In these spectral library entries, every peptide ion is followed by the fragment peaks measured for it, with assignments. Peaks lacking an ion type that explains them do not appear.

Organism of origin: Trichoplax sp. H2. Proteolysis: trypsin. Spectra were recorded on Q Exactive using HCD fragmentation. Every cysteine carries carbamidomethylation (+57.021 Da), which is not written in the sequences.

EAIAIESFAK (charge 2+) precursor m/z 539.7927
84.0450	6	Imm-E-H2O
84.0812	9	Imm-K-NH3
86.0969	100	Imm-L/I
102.0553	5	a1+
120.0809	32	Imm-F
129.1023	9	y1-H2O+
130.0864	2	y1-NH3+
147.1128	8	y1+
157.1335	11	int. AI-CO
173.0923	11	a2+
183.0763	7	b2-H2O+
185.1287	9	int. AI
201.0866	18	b2+
201.1232	6	y2-NH3+
218.1490	2	y2+
243.1338	1	int. IE
296.1591	17	b3-H2O+
314.1698	2	b3+
365.2185	2	y3+
367.1970	8	b4-H2O+
452.2488	7	y4+
563.2841	5	y5-H2O+
581.2911	17	y5+
694.3753	16	y6+
765.4100	20	y7+
How sure: 0.99

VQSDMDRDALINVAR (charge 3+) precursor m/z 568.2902
158.0922	5	y1-NH3+
175.1187	36	y1+
200.1388	17	a2+
211.1072	25	b2-NH3+
228.1334	29	b2+
459.2667	15	y4+
514.3030	6	y9++
572.3533	5	y5+
637.3378	24	y11++
637.8377	26	y11++ isotope
694.8520	6	y12++
738.3669	100	y13++
793.3839	14	y14-H2O++
793.8839	30	y14-NH3++
802.3900	20	y14++
How sure: 0.99

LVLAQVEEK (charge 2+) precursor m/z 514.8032
72.0814	21	Imm-V
84.0450	4	Imm-E-H2O
84.0812	6	Imm-K-NH3
86.0969	100	Imm-L/I
101.0713	2	Imm-Q
102.0550	4	Imm-E
129.1022	10	y1-H2O+
130.0864	1	y1-NH3+
147.1126	5	y1+
157.1331	4	int. LA-CO
185.1282	2	int. LA
185.1647	47	a2+
200.1394	7	int. QV-CO
213.1592	22	b2+
228.1323	2	int. QV
258.1436	1	y2-H2O+
276.1538	2	y2+
313.1863	1	int. LAQ
387.1848	2	y3-H2O+
504.2628	2	y4+
632.3203	5	y5+
703.3612	11	y6+
816.4463	20	y7+
How sure: 0.99

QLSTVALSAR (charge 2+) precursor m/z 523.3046
74.0607	3	Imm-T
84.0448	11	Imm-Q-NH3
86.0969	100	Imm-L/I
101.0712	10	a1+
143.1176	10	int. VA-CO
157.1331	13	int. AL-CO
171.1125	3	int. VA
175.1187	13	y1+
185.1287	3	int. AL
214.1543	22	a2+
224.1388	12	b2-H2O+
225.1228	3	b2-NH3+
242.1495	4	b2+
333.1885	5	y3+
446.2714	8	y4+
514.3013	17	p-H2O++
514.7943	9	p-NH3++
517.3082	30	y5+
616.3757	13	y6+
717.4220	3	y7+
804.4587	25	y8+
How sure: 0.99